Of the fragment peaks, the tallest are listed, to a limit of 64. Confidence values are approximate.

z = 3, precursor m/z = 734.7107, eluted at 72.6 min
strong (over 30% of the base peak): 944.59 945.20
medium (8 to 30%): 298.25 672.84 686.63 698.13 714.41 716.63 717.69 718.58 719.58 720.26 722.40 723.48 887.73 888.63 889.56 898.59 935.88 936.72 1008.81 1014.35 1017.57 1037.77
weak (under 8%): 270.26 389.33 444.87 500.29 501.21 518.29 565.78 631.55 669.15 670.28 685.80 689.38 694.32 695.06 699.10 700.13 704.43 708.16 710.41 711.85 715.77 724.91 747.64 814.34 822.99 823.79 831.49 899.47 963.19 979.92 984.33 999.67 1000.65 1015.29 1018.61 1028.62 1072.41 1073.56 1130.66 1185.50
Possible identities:
1) WKNEQEWAIEGISIENKK: very high, 99%
Elemental formula: C99H152N26O31
Matched intensity: 41%
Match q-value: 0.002
Taxon: Saccharomyces cerevisiae
Observed mass: 2201.110 Da
Residues the ladder does not order: Q5-A8, N16-K17
Marked peaks: 298.25 [b2-17], 389.33 [y3], 518.29 [y4], 631.55 [y5], 672.84 [y17^3+], 686.63 [b11^2+ or b5], 718.58 [y6], 822.99 [y14^2+], 831.49 [y7], 887.73 [y15^2+], 888.63 [y8], 889.56 [y8 isotope], 898.59 [b15-18^2+], 935.88 [y16-18^2+], 944.59 [y16^2+], 1008.81 [y17^2+], 1017.57 [y9], 1018.61 [y9 isotope], 1028.62 [b17^2+], 1130.66 [y10]

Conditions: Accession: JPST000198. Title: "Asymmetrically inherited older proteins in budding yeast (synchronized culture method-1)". This one is from Saccharomyces cerevisiae. Sample details: material: daughter cells; treatment: alpha-factor synchronization; time: one cell cycle after G1 release; fraction: fraction 6. Enzyme used for proteolysis: trypsin. Measurements were performed with LTQ Orbitrap as the instrument. Fragments were measured at unit resolution, so match them within 0.5 m/z.